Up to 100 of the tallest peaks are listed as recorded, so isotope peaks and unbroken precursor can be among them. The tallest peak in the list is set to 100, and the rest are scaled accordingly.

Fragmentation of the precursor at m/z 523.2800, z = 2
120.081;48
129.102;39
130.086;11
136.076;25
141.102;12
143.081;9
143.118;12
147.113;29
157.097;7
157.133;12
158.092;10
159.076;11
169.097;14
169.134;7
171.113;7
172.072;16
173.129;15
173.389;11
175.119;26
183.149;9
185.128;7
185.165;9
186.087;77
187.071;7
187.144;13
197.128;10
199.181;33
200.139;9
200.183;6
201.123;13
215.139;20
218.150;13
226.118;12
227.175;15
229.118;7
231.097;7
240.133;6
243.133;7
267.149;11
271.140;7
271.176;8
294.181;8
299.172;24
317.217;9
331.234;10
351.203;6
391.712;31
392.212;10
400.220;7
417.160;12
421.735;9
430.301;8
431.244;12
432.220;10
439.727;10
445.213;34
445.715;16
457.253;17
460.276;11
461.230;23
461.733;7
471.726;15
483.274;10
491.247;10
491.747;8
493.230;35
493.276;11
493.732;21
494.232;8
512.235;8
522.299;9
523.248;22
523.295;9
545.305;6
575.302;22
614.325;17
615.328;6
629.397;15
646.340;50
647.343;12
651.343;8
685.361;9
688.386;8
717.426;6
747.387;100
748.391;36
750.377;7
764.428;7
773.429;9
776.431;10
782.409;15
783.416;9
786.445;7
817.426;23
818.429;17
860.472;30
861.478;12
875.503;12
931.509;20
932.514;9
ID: [Carbamyl]-AALTADEIAK [fairly confident]
PTMs: carbamylation on the N-terminus
Elemental formula: C44H76N12O17
Error: +0.3 ppm
Bonds covered: 9 of 9
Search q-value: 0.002
Precursor neutral mass: 1044.545 Da
Order taken from the database: none
Labelled peaks: 129.10 = y1-H2O, 130.09 = y1-NH3, 147.11 = y1, 158.09 = a2, 186.09 = b2, 200.14 = y2-H2O, 201.12 = y2-NH3, 218.15 = y2, 271.18 = a3, 299.17 = b3, 331.23 = y3, 400.22 = b4, 417.16 = int(TADE), 421.74 = y8-H2O(2+), 457.25 = y9-H2O(2+), 460.28 = y4, 575.30 = y5, 646.34 = y6, 647.34 = y6 isotope, 747.39 = y7, 748.39 = y7 isotope, 860.47 = y8, 861.48 = y8 isotope, 931.51 = y9, 932.51 = y9 isotope

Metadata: The sample: organism: human gut microbiota; material: fecal microbes (stool). Enzymatic digestion was performed using trypsin. The mass spectrometer used was Orbitrap Fusion, with HCD as the fragmentation method.